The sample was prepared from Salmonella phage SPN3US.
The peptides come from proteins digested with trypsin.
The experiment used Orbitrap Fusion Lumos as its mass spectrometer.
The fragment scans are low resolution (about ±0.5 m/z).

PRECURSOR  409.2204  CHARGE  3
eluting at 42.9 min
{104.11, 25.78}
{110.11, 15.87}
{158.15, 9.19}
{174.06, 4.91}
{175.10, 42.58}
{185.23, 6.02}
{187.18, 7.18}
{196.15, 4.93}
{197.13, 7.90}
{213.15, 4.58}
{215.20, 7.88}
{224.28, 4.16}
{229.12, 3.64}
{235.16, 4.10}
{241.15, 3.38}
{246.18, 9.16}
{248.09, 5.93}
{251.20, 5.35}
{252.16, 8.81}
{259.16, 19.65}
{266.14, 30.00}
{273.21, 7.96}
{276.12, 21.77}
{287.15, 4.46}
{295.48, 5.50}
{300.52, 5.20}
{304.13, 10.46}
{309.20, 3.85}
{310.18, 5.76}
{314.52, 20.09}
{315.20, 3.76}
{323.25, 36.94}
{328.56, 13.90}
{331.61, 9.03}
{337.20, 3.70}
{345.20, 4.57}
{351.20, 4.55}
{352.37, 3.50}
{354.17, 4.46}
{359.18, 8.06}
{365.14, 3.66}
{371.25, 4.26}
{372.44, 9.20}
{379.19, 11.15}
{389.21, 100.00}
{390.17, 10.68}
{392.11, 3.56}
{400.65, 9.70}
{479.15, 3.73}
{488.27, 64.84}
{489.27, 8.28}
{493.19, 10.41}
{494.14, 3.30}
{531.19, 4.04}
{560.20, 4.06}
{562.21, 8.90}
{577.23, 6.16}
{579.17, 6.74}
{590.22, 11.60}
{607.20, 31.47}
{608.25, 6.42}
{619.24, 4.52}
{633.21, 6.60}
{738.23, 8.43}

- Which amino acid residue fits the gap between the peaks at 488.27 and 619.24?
  The difference is 130.97, which corresponds to methionine (M), residue mass 131.04.

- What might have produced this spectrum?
  GAHLNNMVLTR (prob. 99%)

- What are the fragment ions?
  175.10 y(1), 276.12 y(2), 389.21 y(3), 488.27 y(4), 619.24 y(5), 310.18 y(5)++, 266.14 b(3), 379.19 b(4), 493.19 b(5), 607.20 b(6), 304.13 b(6)++, 738.23 b(7), 158.15 y(1)-NH3, 259.16 y(2)-NH3, 371.25 y(3)-H2O, 248.09 b(3)-H2O, 590.22 b(6)-NH3, 104.11 immonium M, 110.11 immonium H, 390.17 y(3) 13C, 489.27 y(4) 13C, 494.14 b(5) 13C, 608.25 b(6) 13C

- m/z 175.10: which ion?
  That peak, m/z 175.10, is y(1): the last residue (R), charge 1+.

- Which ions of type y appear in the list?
  y1, y2, y3, y4 and y5.

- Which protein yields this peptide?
  Uncharacterized protein (SPN3US_0103, G5DEJ6), residues 80 to 90.